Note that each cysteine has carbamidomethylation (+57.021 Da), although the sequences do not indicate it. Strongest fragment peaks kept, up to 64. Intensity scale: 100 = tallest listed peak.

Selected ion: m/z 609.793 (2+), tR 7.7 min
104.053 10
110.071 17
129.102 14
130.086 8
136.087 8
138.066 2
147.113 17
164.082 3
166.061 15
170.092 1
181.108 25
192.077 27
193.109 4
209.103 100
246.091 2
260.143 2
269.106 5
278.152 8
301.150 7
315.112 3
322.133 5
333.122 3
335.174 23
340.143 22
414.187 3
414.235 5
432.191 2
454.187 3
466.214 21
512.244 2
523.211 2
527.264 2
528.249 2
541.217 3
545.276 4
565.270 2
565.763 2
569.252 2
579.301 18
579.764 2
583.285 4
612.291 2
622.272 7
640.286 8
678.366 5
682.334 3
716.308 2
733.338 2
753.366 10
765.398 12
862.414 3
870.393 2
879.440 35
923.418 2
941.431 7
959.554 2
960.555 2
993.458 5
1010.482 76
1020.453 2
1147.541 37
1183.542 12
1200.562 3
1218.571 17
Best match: AHMNSVLMGMK (99%)
Modifications: none; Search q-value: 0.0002
Peak annotations:
- Imm-M, 104.053
- Imm-H, 110.071
- y1-H2O, 129.102
- y1-NH3, 130.086
- y1, 147.113
- a2, 181.108
- b2, 209.103
- int(MN), 246.091
- y2-H2O, 260.143
- int(HM), 269.106
- y2, 278.152
- int(NSV), 301.150
- int(MNS-H2O), 315.112
- b3-H2O, 322.133
- int(MNS), 333.122
- y3, 335.174
- b3, 340.143
- int(NSVL), 414.235
- int(MNSV), 432.191
- b4, 454.187
- y4, 466.214
- b5-H2O, 523.211
- b5, 541.217
- y10-H2O 2+, 565.270
- y10-NH3 2+, 565.763
- y5, 579.301
- a6, 612.291
- b6-H2O, 622.272
- b6, 640.286
- y6, 678.366
- b7, 753.366
- y7, 765.398
- y8-NH3, 862.414
- y8, 879.440
- b9-H2O, 923.418
- b9, 941.431
- y9-NH3, 993.458
- y9, 1010.482
- y10, 1147.541
- p, 1218.571

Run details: The digestion used trypsin. Tandem mass spectra were obtained on Orbitrap Fusion Lumos.